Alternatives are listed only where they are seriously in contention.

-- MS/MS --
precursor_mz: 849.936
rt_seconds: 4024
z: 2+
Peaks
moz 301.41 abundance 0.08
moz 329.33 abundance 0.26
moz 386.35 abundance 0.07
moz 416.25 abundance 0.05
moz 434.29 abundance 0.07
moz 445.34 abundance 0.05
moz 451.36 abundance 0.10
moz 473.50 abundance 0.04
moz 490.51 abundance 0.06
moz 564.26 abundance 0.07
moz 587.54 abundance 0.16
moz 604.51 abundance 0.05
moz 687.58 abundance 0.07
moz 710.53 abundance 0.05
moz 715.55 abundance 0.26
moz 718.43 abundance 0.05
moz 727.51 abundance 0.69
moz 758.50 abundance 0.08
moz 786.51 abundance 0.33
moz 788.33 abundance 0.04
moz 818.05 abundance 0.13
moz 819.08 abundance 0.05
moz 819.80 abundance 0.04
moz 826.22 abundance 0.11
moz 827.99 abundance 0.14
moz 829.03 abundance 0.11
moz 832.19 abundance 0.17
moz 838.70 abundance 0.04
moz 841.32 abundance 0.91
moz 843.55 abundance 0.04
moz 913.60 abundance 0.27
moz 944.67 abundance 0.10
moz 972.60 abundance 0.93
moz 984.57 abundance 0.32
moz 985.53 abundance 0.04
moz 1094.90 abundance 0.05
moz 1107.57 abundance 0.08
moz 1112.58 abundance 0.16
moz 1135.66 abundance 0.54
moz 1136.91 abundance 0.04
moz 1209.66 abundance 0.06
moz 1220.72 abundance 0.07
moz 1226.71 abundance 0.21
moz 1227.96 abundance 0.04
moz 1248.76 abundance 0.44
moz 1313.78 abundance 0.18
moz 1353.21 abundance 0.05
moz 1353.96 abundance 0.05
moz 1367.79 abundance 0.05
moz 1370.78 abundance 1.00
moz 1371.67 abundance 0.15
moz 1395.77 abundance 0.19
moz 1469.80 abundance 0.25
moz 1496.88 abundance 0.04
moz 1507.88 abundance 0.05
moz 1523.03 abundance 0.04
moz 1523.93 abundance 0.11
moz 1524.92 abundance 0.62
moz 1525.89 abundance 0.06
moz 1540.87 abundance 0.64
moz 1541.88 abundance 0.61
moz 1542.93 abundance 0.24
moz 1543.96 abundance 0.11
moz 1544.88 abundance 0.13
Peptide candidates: {"[+229.1629]-VGSNQAGEYIFER": 0.99}
Chemical formula: C72[13C]4H116N19[15N]O24; Intensity explained: 71%; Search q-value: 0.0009; Protein's organism: Mus musculus; Precursor neutral mass: 1697.857 Da; Cleavage: one end was not made by the enzyme
Marked peaks:
301.41	a(1)
329.33	b(1)
386.35	b(2)
434.29	y(3)-17
445.34	a(3)
451.36	y(3)
473.50	b(3)
587.54	b(4)
687.58	a(5)
710.53	y(5)-17
715.55	b(5)
727.51	y(5)
758.50	a(6)
786.51	b(6)
841.32	prec-18^2
843.55	b(7)
913.60	y(7)
944.67	a(8)
972.60	b(8)
984.57	y(8)
985.53	y(8) iso1
1112.58	y(9)
1135.66	b(9)
1209.66	y(10)-17
1220.72	a(10)
1226.71	y(10)
1248.76	b(10)
1313.78	y(11)
1367.79	a(11)
1370.78	y(12)
1371.67	y(12) iso1
1395.77	b(11)
1496.88	a(12)
1507.88	b(12)-17
1524.92	b(12)
1525.89	b(12) iso1

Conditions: Species of origin: Mus musculus. The sample: strain: Diversity Outbred; material: heart; mixed in run: 10 mice of ages 6, 12 and 18 months, both sexes. Protein digestion was performed with trypsin. Instrument used: Orbitrap Fusion. Fragmentation used: CID. Fragments were measured at unit resolution, so match them within 0.5 m/z.